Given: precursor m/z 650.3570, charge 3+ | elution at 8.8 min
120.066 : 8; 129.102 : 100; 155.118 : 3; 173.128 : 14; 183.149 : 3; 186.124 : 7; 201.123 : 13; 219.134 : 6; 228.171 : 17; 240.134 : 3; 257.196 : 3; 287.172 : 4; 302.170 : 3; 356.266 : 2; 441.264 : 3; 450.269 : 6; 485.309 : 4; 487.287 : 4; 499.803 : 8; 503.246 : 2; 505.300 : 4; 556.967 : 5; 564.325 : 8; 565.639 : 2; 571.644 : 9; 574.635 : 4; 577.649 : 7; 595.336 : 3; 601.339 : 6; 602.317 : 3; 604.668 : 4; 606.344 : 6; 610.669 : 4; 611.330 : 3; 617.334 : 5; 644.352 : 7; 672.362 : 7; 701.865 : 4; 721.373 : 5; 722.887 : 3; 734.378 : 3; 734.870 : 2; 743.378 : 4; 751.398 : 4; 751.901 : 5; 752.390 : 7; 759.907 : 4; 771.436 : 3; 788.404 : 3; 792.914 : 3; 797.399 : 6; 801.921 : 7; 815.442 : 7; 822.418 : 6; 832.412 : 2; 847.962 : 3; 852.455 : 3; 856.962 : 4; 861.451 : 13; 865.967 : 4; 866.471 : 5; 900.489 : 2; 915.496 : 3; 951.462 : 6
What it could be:
1. VKKEGGKATVETDTGKTVT (confidence 0.99)
Molecular formula: C82H145N23O31
Matched intensity: 48%
Backbone bonds with an ion: 14 of 18
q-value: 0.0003
Neutral mass: 1948.049 Da
Peak assignments:
120.07 y1
186.12 int GK
201.12 y2-H2O
219.13 y2
228.17 b2
257.20 int KK
287.17 int TGK
302.17 y3-H2O
356.27 b3
441.26 b9-H2O++
450.27 b9++
485.31 b4
487.29 y5-H2O
499.80 b10++
505.30 y5
564.33 b11++
574.64 y17+++
606.34 y6
617.33 y18+++
644.35 precursor-H2O+++
672.36 b13++
721.37 y7
722.89 b14++
751.40 b15++
751.90 b15++ isotope
788.40 y16-H2O++
797.40 y16++
815.44 b16++
822.42 y8
856.96 b17-H2O++
861.45 y17++
865.97 b17++
866.47 b17++ isotope
915.50 b18++
951.46 y9

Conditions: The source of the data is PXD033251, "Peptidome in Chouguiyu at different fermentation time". Biological source: Siniperca chuatsi. Sample details: material: fermented fish (Chouguiyu); treatment: spontaneous fermentation; time: 8 days fermentation; extract: peptide extract (0.01 M HCl, ethanol deproteinised). Digestion protocol: none (no protease). For these measurements the instrument was Q Exactive HF and fragmentation was done by HCD.